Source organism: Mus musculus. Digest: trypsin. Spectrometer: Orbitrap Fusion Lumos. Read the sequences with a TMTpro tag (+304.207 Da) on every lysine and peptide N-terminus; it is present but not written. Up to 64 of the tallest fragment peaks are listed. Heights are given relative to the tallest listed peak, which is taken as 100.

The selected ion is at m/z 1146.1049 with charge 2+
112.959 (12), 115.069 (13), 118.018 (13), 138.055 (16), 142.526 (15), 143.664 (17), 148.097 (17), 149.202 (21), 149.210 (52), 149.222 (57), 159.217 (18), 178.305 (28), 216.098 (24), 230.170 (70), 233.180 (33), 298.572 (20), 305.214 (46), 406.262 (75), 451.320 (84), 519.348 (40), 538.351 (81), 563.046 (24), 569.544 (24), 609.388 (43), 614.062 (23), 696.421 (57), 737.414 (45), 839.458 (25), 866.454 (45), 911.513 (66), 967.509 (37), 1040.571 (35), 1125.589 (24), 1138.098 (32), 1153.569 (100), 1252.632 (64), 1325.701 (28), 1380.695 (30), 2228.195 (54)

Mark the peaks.
216.098: int(QS) | 305.214: whole tag | 406.262: b1 | 451.320: y1 | 519.348: b2 | 538.351: y2 | 609.388: y3 | 696.421: y4 | 737.414: b3 | 866.454: b4 | 911.513: y6 | 967.509: b5 | 1153.569: b7 | 1252.632: b8 | 1380.695: b9

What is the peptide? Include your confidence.
TLW[Dioxidation]ETGEVQSQSASK
Probability: 0.90

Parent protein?
Lymphocyte-specific protein 1 (Lsp1, P19973), residues 256 to 270.